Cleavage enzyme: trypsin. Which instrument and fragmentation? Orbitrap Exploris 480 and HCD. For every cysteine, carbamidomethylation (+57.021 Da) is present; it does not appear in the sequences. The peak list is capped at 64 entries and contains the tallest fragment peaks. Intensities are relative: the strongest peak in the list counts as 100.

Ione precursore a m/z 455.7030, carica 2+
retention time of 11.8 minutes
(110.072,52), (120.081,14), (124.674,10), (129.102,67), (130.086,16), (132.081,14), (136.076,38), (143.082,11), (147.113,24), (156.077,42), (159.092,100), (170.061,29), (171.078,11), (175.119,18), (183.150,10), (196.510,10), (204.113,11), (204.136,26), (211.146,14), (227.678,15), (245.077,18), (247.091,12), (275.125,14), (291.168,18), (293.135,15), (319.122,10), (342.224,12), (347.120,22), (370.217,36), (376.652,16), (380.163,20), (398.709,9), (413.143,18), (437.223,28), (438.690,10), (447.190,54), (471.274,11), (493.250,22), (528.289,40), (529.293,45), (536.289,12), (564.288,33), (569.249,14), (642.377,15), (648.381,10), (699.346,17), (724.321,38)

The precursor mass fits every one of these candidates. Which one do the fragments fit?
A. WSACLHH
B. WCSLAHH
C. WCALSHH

Result: C, WCALSHH.

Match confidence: very high, 99%
Assignments: 110.072 H immonium, 156.077 y1, 159.092 W immonium, 275.125 y2-H2O, 293.135 y2, 319.122 a2, 347.120 b2, 380.163 y3, 447.190 parent-NH3^2, 493.250 y4, 564.288 y5, 724.321 y6